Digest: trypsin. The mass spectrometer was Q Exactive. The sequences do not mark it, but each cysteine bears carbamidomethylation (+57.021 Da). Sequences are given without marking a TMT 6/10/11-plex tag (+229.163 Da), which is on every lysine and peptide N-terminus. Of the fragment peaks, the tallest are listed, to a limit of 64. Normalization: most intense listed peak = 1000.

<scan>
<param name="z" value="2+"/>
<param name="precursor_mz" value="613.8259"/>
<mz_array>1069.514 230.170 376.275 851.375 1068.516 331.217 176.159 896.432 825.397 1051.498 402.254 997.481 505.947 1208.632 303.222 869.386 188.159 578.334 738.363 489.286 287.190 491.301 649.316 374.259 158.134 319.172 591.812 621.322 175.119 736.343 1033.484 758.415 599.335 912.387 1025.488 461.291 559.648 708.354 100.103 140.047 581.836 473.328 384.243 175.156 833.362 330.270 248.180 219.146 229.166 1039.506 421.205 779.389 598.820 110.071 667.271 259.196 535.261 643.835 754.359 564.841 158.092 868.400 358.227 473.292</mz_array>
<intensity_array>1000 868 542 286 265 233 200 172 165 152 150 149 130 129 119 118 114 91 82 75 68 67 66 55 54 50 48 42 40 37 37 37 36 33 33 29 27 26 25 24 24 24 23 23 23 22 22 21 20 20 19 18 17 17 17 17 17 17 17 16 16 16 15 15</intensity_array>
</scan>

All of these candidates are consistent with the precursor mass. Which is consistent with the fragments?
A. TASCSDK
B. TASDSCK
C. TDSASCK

A (TASCSDK). How many b and y ions does each candidate match? 12 for A, 8 for B and 4 for C.

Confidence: near certain, 99%
Ions assigned:
- 230.170: whole tag
- 303.222: a1
- 331.217: b1
- 374.259: a2
- 376.275: y1
- 384.243: b2-H2O
- 402.254: b2
- 461.291: a3
- 473.292: y2-H2O
- 489.286: b3
- 491.301: y2
- 578.334: y3
- 621.322: a4
- 649.316: b4
- 708.354: a5
- 736.343: b5
- 738.363: y4
- 825.397: y5
- 833.362: b6-H2O
- 851.375: b6
- 896.432: y6